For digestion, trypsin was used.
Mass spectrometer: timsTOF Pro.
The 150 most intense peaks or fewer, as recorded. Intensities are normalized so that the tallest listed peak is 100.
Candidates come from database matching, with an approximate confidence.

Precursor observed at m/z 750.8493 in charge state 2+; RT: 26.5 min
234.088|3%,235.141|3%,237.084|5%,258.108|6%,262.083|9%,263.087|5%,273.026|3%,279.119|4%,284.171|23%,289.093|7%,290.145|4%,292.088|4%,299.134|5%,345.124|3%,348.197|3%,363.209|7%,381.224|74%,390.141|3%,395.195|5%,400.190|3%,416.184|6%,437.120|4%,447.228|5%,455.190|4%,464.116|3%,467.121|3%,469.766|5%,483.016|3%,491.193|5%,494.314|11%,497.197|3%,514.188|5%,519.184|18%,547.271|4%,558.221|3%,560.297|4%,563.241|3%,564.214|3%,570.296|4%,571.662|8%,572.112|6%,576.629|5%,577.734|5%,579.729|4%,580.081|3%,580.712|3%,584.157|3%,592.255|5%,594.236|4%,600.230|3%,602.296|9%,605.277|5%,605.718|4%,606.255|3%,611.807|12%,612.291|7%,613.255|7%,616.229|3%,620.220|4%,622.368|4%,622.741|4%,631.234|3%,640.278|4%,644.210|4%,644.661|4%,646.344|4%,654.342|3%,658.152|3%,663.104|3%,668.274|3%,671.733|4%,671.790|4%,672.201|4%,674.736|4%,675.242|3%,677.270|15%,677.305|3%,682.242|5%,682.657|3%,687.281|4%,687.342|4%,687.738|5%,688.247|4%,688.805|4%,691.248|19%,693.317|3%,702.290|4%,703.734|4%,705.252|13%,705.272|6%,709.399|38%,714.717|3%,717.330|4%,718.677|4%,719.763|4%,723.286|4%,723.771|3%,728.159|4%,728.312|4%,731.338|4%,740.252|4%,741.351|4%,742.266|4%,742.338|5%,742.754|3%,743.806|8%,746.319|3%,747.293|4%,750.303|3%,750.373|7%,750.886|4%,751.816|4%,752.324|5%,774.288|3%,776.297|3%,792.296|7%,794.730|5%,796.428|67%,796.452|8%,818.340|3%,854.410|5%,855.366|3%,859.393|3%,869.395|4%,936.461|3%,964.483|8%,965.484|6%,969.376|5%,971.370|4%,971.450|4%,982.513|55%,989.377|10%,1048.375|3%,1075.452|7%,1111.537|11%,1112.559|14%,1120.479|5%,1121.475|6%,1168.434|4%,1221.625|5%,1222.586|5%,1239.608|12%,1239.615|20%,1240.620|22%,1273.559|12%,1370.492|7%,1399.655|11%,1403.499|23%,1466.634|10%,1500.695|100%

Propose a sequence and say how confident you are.
TC(cam)QEWSSQIPHK (confidence 99%)

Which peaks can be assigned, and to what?
234.088	a_2
258.108	int QE
262.083	b_2
284.171	y_2
381.224	y_3
390.141	b_3
491.193	a_4
494.314	y_4
519.184	b_4
547.271	y_9-H2O 2+
611.807	y_10-NH3 2+
622.368	y_5
677.270	a_5
705.272	b_5
709.399	y_6
742.338	precursor-NH3 2+
774.288	b_6-H2O
792.296	b_6
796.428	y_7
964.483	y_8-H2O
965.484	y_8-H2O isotope
982.513	y_8
989.377	b_8-H2O
1111.537	y_9
1120.479	b_9
1121.475	b_9 isotope
1221.625	y_10-H2O
1222.586	y_10-NH3
1239.615	y_10
1240.620	y_10 isotope
1399.655	y_11
1500.695	precursor

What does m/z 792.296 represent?
The peak at m/z 792.296 comes from b_6, that is, the first 6 residues (TCQEWS), charge 1+.